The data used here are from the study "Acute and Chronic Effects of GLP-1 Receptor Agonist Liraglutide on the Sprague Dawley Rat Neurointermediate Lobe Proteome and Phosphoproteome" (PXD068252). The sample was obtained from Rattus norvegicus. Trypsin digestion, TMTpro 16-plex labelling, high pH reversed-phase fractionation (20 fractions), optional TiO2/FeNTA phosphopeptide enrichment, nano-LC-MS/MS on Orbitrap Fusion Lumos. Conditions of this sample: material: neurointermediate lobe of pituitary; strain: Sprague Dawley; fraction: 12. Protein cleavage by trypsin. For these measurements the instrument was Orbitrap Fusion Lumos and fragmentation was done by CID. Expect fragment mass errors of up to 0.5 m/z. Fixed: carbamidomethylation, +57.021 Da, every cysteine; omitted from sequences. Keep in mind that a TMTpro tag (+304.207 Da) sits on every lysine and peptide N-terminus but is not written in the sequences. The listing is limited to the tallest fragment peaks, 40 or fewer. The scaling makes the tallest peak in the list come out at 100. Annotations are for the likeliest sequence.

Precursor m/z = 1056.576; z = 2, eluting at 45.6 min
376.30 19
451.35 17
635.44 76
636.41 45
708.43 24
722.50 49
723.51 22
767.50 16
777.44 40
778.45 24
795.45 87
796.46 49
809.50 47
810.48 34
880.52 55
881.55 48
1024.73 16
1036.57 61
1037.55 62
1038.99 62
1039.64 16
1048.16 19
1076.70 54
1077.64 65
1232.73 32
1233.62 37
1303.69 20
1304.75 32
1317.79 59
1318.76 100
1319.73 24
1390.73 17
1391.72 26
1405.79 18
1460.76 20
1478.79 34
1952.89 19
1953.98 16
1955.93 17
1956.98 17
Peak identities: 451.35 is y1, 635.44 is y3, 722.50 is y4, 809.50 is y5, 880.52 is y6, 1076.70 is y8, 1317.79 is y11, 376.30 is b1, 708.43 is b5, 795.45 is b6, 1036.57 is b9, 1232.73 is b11, 1303.69 is b12, 1390.73 is b13, 777.44 is b6-H2O, 1460.76 is b14-NH3, 767.50 is a6, 723.51 is y4 M+1, 778.45 is b6-H2O M+1, 796.46 is b6 M+1
Top hit: AASSSSPGSPVASSPSK
Estimated probability: 0.99
PTMs: only the fixed ones
Theoretical neutral mass: 2111.1356 Da
Intensity explained: 53%
Cleavages seen: 9 of 16
From protein: Golgi brefeldin A resistant guanine nucleotide exchange factor 1 (Gbf1, F1M8X9)
Location: 1779-1795
Protein's organism: Rattus norvegicus
Neutral mass: 2111.137 Da
Residues whose order the peaks leave open: A2-S5, P7-S9, P10-V11, P15-S16